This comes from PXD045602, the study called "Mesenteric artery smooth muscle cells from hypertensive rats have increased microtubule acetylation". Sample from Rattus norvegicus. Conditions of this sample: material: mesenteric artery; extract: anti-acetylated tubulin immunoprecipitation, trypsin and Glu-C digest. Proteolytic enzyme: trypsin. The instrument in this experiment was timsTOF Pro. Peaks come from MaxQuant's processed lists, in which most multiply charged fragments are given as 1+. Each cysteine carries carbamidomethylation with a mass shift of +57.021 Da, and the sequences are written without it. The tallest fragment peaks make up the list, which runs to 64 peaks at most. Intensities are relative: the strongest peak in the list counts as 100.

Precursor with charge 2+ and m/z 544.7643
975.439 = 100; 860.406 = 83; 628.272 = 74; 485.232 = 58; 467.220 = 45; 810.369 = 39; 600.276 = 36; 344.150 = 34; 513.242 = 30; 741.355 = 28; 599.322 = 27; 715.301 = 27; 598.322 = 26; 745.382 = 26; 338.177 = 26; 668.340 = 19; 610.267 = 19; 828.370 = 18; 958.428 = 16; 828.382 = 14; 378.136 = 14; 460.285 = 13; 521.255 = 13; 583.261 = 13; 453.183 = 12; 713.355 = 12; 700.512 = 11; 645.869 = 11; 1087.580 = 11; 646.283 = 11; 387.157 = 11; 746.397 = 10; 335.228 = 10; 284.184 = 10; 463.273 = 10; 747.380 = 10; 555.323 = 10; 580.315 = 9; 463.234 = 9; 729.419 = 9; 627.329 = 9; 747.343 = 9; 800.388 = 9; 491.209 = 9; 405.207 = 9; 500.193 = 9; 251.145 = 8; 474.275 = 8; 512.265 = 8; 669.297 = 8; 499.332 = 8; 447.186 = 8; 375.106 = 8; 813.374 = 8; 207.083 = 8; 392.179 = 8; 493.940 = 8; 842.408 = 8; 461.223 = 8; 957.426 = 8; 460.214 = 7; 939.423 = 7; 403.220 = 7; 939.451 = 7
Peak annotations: 485.23 -> y4, 598.32 -> y5 +L, 745.38 -> y6 +F, 860.41 -> y7 +D, 975.44 -> y8 +D, 344.15 -> b3 +IDD, 491.21 -> b4 +F, 741.36 -> b6 +LH, 828.38 -> b7 +S, 467.22 -> y4-18, 580.32 -> y5-18, 842.41 -> y7-18, 957.43 -> y8-18, 810.37 -> b7-18, 713.36 -> a6, 800.39 -> a7, 513.24 -> int DFLH
Ranking:
1. IDDFLHSLE (99%)
Monoisotopic mass: 1087.5186 Da; Explained intensity: 46%; Precursor neutral mass: 1087.514 Da; Cleavage: one end was not made by the enzyme; Order taken from the database: L8-E9